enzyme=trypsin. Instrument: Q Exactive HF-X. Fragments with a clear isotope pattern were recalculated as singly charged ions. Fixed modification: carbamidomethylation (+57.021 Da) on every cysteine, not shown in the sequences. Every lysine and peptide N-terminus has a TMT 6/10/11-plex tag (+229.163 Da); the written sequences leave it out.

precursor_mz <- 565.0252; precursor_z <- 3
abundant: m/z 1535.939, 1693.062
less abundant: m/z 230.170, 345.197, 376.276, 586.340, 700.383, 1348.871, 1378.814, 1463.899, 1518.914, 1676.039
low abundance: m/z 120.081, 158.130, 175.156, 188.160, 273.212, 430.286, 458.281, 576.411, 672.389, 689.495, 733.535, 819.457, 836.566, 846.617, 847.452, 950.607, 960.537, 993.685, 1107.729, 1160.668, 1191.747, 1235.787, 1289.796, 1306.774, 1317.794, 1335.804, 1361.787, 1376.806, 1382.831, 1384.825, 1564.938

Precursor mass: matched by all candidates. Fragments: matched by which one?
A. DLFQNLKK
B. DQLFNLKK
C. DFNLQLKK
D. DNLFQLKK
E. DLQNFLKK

E
Match counts for b and y ions: 10 for A, 10 for B, 8 for C, 8 for D and 14 for E.

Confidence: confident
What each peak is:
m/z 120.081: imm(F)
m/z 230.170: tag ion
m/z 345.197: b1
m/z 376.276: y1
m/z 430.286: a2
m/z 458.281: b2
m/z 586.340: b3
m/z 672.389: a4
m/z 700.383: b4
m/z 733.535: y2
m/z 819.457: a5
m/z 846.617: y3
m/z 847.452: b5
m/z 960.537: b6
m/z 993.685: y4
m/z 1107.729: y5
m/z 1235.787: y6
m/z 1289.796: a7
m/z 1317.794: b7
m/z 1348.871: y7
m/z 1693.062: parent